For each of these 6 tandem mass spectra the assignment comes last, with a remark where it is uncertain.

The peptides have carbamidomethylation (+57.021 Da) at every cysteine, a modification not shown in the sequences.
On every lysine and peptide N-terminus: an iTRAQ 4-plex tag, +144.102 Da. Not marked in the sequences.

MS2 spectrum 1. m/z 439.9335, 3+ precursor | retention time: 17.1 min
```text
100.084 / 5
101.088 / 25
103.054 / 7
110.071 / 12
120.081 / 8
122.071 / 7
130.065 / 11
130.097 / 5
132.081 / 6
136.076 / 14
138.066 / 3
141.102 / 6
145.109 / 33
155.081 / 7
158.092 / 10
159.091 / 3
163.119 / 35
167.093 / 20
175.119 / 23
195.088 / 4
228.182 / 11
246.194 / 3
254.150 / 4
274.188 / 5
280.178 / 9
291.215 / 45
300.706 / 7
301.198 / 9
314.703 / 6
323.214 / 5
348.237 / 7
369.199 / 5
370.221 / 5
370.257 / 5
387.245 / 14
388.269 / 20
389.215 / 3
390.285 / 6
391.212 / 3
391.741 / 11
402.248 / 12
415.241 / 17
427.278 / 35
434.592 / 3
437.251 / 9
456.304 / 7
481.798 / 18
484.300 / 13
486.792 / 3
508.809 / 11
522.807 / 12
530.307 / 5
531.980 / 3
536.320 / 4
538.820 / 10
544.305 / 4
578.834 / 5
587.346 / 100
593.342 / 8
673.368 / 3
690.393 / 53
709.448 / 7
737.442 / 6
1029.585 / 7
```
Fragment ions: 136.076 = Imm-Y | 145.109 = cleaved tag | 158.092 = y1-NH3 | 175.119 = y1 | 254.150 = int. PGV | 274.188 = y2 | 314.703 = b3 2+ | 391.741 = b5 2+ | 427.278 = int. KPG | 437.251 = y3 | 481.798 = y7 2+ | 484.300 = int. NKP | 522.807 = b7 2+ | 530.307 = y8-NH3 2+ | 536.320 = y4 | 538.820 = y8 2+ | 593.342 = y5 | 673.368 = y6-NH3 | 690.393 = y6
Top hit: PNKPGVYVR
Probability correct: 0.99
Modifications: only the fixed ones
Formula: C55[13C]6H100N16[15N]2O14
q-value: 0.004
Neutral mass: 1316.779 Da
Residues the ladder does not order: none

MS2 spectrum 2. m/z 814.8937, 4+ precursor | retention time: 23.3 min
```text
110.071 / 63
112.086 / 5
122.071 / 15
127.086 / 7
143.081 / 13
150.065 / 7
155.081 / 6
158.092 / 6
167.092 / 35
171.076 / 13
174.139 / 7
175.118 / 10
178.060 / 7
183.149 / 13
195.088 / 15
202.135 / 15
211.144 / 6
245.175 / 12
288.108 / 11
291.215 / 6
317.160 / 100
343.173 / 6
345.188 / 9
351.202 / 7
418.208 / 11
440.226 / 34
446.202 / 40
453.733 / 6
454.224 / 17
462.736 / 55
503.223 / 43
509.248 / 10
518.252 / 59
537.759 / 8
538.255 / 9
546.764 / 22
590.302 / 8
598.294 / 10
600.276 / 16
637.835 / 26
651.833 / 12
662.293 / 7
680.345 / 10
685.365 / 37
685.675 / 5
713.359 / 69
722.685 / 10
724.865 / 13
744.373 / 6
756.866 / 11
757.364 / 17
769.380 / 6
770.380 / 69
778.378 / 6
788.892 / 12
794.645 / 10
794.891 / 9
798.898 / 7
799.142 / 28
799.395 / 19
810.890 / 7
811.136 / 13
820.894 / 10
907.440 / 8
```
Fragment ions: 110.071 = Imm-H | 112.086 = Imm-R-NH3 | 127.086 = int. GP-CO | 143.081 = int. P[+15.9949]G-CO | 155.081 = int. GP | 158.092 = y1-NH3 | 167.092 = int. GH-CO | 171.076 = int. P[+15.9949]G | 174.139 = a1 | 175.118 = y1 | 183.149 = int. PI-CO | 195.088 = int. GH | 211.144 = int. PI | 317.160 = b2 | 345.188 = y3 | 418.208 = a3 | 440.226 = int. P[+15.9949]GRP[+15.9949] | 446.202 = b3 | 454.224 = b8 2+ | 503.223 = b4 | 509.248 = b9-H2O 2+ | 518.252 = b9 2+ | 537.759 = b10-H2O 2+ | 538.255 = b10-NH3 2+ | 546.764 = b10 2+ | 590.302 = int. PIGHQG | 598.294 = y6-CH4SO | 600.276 = b5 | 651.833 = b12 2+ | 662.293 = y6 | 680.345 = b13 2+ | 685.365 = a6 | 713.359 = b6 | 724.865 = y15-CH4SO 2+ | 744.373 = b14 2+ | 756.866 = y15 2+ | 757.364 = y15 2+ 13C | 770.380 = b7 | 788.892 = y17-CH4SO 2+ | 798.898 = p-CH4SO 4+ | 820.894 = y17 2+ | 907.440 = b8
Top hit: GDEGPIGHQGPIGQEGAP[+15.9949]GRP[+15.9949]GSPGLP[+15.9949]GM[+15.9949]P[+15.9949]GR
Probability correct: 0.20
Other contenders: GDEGPIGHQGPIGQEGAP[+15.9949]GRPGSP[+15.9949]GLP[+15.9949]GM[+15.9949]P[+15.9949]GR [0.20]; GDEGPIGHQGPIGQEGAPGRP[+15.9949]GSP[+15.9949]GLP[+15.9949]GM[+15.9949]P[+15.9949]GR [0.20]; GDEGPIGHQGPIGQEGAP[+15.9949]GRP[+15.9949]GSP[+15.9949]GLP[+15.9949]GMP[+15.9949]GR [0.05]
Localization is not certain.
Neutral mass: 3255.546 Da

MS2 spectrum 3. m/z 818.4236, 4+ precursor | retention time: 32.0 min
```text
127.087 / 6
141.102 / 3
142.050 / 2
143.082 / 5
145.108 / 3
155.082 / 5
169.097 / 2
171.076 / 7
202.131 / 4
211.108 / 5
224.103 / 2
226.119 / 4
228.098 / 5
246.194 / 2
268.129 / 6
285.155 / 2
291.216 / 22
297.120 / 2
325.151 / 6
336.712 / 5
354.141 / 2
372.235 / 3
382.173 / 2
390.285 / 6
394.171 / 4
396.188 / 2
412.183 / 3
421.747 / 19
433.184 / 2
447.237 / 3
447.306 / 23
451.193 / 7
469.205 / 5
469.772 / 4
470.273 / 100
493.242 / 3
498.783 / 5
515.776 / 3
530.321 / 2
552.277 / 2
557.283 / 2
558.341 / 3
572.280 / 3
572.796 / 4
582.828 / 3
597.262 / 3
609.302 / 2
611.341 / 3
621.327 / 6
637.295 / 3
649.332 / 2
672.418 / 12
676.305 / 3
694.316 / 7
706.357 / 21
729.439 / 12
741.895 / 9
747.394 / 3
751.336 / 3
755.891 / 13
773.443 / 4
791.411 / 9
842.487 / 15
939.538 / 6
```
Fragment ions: 127.087 = int. GP-CO | 141.102 = int. PA-CO | 143.082 = int. P[+15.9949]G-CO | 145.108 = cleaved tag | 155.082 = int. GP | 169.097 = int. PA | 171.076 = int. P[+15.9949]G | 202.131 = b1 | 211.108 = int. PP[+15.9949] | 226.119 = int. PQ | 228.098 = int. P[+15.9949]GG | 268.129 = int. GPP[+15.9949] | 285.155 = int. QGV | 291.216 = y1 | 325.151 = int. GGPP[+15.9949] | 336.712 = y5 2+ | 390.285 = y2 | 396.188 = int. P[+15.9949]GPQ | 412.183 = int. PP[+15.9949]GGS | 421.747 = y7 2+ | 447.306 = y3 | 469.205 = int. PP[+15.9949]GGSG | 470.273 = y8 2+ | 493.242 = int. PP[+15.9949]GPQ | 498.783 = y9 2+ | 515.776 = b8 2+ | 552.277 = int. P[+15.9949]GPQGV | 558.341 = y4-NH3 | 572.280 = b5 | 572.796 = b10 2+ | 582.828 = y11 2+ | 611.341 = y12 2+ | 621.327 = b11 2+ | 672.418 = y5 | 706.357 = b13 2+ | 729.439 = y6 | 755.891 = b14 2+ | 791.411 = b15 2+ | 842.487 = y7 | 939.538 = y8
Top hit: GAP[+15.9949]GEKGEGGPP[+15.9949]GVAGPP[+15.9949]GGSGPAGPP[+15.9949]GPQGVK
Probability correct: 0.70
Neutral mass: 3269.665 Da

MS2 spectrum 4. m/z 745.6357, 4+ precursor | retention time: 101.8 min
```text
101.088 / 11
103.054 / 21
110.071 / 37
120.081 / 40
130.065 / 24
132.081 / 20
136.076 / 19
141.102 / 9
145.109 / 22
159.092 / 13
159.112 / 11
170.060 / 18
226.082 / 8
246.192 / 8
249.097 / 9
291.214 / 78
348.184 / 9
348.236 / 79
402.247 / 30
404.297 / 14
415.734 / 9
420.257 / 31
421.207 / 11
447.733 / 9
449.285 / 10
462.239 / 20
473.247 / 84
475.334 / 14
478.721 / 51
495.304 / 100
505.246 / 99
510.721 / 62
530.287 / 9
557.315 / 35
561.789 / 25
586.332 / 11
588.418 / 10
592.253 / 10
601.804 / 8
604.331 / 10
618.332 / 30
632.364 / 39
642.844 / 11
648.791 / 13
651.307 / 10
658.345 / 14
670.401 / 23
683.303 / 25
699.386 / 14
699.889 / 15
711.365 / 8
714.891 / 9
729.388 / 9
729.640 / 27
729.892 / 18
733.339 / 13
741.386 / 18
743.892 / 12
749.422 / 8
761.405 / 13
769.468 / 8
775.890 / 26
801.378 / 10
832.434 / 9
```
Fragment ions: 110.071 = Imm-H | 120.081 = Imm-F | 145.109 = cleaved tag | 159.092 = Imm-W | 291.214 = y1 | 348.236 = y2 | 402.247 = int. KE | 447.733 = b6 2+ | 495.304 = y3 | 505.246 = b7 2+ | 561.789 = b8 2+ | 601.804 = y9 2+ | 618.332 = b9 2+ | 632.364 = y4 | 658.345 = y10 2+ | 711.365 = b10 2+ | 714.891 = y11 2+ | 729.388 = p-CH4SO 4+ | 729.640 = p-CH4SO 4+ 13C | 729.892 = p-CH4SO 4+ 13C2 | 761.405 = y5 | 775.890 = b11 2+ | 832.434 = b12 2+
Top hit: SM[+15.9949]GGKEDLIWELLNQAQEHFGK picked at isotope +1
Probability correct: 0.80
Other contenders: SM[+15.9949]GGKEDLIWELLN[+0.9840]QAQEHFGK [0.05]
Either deamidation, or the instrument picked a heavier isotope.
Neutral mass: 2978.514 Da (M+1 peak)

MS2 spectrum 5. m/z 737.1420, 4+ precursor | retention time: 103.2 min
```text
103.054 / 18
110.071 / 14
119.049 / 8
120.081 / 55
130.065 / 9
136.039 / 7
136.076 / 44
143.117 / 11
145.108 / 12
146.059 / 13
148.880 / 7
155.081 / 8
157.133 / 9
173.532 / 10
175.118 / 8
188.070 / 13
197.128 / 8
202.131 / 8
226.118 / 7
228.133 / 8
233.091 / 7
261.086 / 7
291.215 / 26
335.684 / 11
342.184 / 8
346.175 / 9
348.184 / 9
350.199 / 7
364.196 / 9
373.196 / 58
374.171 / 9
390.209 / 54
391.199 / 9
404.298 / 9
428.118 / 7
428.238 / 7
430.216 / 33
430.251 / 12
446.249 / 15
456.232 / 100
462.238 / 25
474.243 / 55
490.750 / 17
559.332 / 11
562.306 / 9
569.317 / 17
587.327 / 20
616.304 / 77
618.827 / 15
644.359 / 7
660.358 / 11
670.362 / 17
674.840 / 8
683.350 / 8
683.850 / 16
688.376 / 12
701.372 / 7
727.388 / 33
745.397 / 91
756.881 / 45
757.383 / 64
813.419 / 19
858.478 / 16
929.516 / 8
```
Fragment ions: 120.081 = Imm-F | 136.076 = Imm-Y | 145.108 = cleaved tag | 175.118 = y1 | 202.131 = b1 | 228.133 = int. LN | 373.196 = b3 | 390.209 = y4 | 391.199 = int. LNY | 446.249 = a4 | 456.232 = b4-H2O | 462.238 = int. ALNY | 474.243 = b4 | 559.332 = a5 | 569.317 = b5-H2O | 587.327 = b5 | 616.304 = y6 | 618.827 = y10 2+ | 670.362 = b6-H2O | 674.840 = y11-NH3 2+ | 683.350 = y11 2+ | 683.850 = y11 2+ 13C | 688.376 = b6 | 727.388 = b7-H2O | 745.397 = b7 | 756.881 = y12 2+ | 757.383 = y12 2+ 13C | 813.419 = y13 2+ | 858.478 = b8 | 929.516 = b9
Top hit: GGNTLTGLALNYIFENSFKPEAGSR picked at isotope +1
Probability correct: 0.99
Modifications: only the fixed ones
Formula: C126[13C]6H206N34[15N]2O40
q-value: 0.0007
Neutral mass: 2944.539 Da (M+1 peak)
Residues the ladder does not order: G2-N3, L10-Y12, N16-K19, P20-E21, A22-S24

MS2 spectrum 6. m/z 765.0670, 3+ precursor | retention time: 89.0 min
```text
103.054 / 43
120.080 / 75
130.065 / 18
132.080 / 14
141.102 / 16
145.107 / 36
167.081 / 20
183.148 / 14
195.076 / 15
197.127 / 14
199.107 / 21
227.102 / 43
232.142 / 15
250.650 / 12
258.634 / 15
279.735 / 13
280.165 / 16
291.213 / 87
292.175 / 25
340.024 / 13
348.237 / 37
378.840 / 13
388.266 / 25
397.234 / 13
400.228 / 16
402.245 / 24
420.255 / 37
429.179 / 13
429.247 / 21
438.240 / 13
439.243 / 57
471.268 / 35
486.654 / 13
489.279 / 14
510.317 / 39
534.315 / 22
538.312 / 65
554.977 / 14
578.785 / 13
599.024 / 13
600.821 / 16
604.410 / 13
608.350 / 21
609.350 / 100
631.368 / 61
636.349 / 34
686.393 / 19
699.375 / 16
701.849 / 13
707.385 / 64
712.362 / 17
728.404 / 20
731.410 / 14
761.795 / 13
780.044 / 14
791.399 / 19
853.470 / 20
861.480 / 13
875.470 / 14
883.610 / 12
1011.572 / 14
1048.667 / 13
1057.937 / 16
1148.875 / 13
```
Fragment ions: 120.080 = Imm-F | 232.142 = b1 | 291.213 = y1 | 348.237 = y2 | 400.228 = b3-H2O | 429.247 = int. FAPI | 471.268 = b4-H2O | 489.279 = b4 | 534.315 = y3 | 608.350 = a5 | 609.350 = a5 13C | 631.368 = y4 | 636.349 = b5 | 707.385 = b6 | 791.399 = y5
Top hit: SVSAFAPICNPVLCPWGK picked at isotope +2
Probability correct: 0.55
Other contenders: SVSAFAPICN[+0.9840]PVLCPWGK picked at isotope +1 [0.45]
Either deamidation, or the instrument picked a heavier isotope.
Neutral mass: 2292.179 Da (M+2 peak)

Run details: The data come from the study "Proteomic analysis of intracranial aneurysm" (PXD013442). The sample was prepared from Homo sapiens. The study examines the proteomic basis of intracranial aneurysm formation, rupture and subsequent cerebral vasospasm. Pooled brain vessel tissue and serum from three patient subgroups with intracranial aneurysm and a control group without cerebrovascular disorder were compared by iTRAQ labelling, with each run holding all four groups. Recorded for this sample: material: brain vessel tissue; groups in itraq mix: control and three intracranial aneurysm subgroups (pooled). The digest was prepared with trypsin. Mass spectrometer: LTQ Orbitrap. Fragmentation method: HCD.